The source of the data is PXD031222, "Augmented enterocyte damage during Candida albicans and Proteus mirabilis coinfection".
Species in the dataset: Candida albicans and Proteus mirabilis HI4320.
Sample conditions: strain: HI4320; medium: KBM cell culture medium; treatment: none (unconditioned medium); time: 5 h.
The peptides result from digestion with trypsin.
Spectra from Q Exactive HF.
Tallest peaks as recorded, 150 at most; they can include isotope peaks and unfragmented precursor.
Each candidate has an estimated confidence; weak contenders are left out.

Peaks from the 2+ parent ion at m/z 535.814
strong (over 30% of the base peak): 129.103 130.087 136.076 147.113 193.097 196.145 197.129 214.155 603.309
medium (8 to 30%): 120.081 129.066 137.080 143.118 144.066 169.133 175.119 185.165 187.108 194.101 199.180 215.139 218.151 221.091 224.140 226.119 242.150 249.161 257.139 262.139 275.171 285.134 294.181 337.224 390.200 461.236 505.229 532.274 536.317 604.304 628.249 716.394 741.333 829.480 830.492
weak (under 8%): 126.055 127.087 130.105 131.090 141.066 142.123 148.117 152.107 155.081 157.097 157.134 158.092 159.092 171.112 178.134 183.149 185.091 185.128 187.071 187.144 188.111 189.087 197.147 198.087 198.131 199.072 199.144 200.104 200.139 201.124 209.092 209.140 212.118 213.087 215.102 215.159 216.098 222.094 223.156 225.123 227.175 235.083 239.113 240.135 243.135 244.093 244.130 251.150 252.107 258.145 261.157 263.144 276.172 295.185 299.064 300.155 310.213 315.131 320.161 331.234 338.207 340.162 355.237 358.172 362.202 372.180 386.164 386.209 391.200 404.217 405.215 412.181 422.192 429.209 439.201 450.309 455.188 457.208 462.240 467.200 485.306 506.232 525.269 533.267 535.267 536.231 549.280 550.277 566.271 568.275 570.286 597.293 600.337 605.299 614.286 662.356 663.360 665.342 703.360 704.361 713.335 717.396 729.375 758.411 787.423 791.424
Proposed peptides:
#1 QIIIAAGEGAK - very high, 99%
Chemical formula: C47H83N13O15
Explained intensity: 33%
Cleavages seen: 9 of 10
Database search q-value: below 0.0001
Species: Proteus mirabilis
Measured neutral mass: 1069.613 Da
Residues the ladder does not order: Q1-I2
Identified fragments: 129.103 y1-H2O, 130.087 y1-NH3, 130.105 y1-H2O isotope, 131.090 y1-NH3 isotope, 147.113 y1, 148.117 y1 isotope, 200.104 int AAG, 200.139 y2-H2O, 201.124 y2-NH3, 214.155 a2, 215.159 a2 isotope, 218.151 y2, 224.140 b2-H2O, 225.123 b2-NH3, 242.150 b2, 244.093 int GEG, 275.171 y3, 276.172 y3 isotope, 315.131 int AGEG, 337.224 b3-H2O, 338.207 b3-NH3, 355.237 b3, 404.217 y4, 450.309 b4-H2O, 461.236 y5, 462.240 y5 isotope, 532.274 y6, 603.309 y7, 716.394 y8, 717.396 y8 isotope, 829.480 y9
Probable second peptide in the scan: GYVLTNNHVVDGADK/3 at m/z 534.60, with 221.091 b2, 262.139 y2, 320.161 b3, 390.200 y4, 505.229 y5, 703.360 y7